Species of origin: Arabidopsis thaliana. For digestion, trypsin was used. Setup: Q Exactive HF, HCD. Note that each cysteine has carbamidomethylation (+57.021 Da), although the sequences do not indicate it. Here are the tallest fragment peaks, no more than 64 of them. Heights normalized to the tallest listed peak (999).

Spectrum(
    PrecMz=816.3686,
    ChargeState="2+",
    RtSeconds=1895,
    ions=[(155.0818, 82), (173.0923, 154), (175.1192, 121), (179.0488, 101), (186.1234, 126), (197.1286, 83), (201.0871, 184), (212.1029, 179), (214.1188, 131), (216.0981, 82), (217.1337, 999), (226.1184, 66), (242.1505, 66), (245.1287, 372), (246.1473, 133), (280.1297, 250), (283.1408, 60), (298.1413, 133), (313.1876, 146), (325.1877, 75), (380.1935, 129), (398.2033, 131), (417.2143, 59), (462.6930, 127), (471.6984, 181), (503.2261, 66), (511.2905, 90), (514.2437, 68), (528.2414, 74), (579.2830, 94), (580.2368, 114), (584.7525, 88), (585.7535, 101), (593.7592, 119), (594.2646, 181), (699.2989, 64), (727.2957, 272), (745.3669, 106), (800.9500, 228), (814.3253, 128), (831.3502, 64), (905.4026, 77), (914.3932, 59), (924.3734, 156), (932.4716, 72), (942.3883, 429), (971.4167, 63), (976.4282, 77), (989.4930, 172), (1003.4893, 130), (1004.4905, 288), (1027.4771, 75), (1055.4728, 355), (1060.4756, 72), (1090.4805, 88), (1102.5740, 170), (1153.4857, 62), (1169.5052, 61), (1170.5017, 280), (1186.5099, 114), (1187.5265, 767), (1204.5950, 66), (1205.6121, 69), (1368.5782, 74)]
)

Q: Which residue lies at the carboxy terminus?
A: Asparagine, i.e. N.

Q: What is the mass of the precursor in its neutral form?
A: From (m/z − 1.00728) × 2 we get 1630.723 Da.

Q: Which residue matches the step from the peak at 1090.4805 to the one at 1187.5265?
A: Taking the difference yields 97.0460, in agreement with proline (P), residue mass 97.0528.

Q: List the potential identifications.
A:
  EAPFPNACHFSQIN, probability 99%

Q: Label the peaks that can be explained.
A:
a2: 173.0923
b2: 201.0871
y2: 246.1473
b3-H2O: 280.1297
internal PNA: 283.1408
b3: 298.1413
internal PNACH: 580.2368
y10-NH3²⁺: 585.7535
y10²⁺: 594.2646
y6: 745.3669
y7: 905.4026
y8: 976.4282
y9: 1090.4805
b10-H2O: 1153.4857
y10-H2O: 1169.5052
y10-NH3: 1170.5017
y10: 1187.5265
b12-H2O: 1368.5782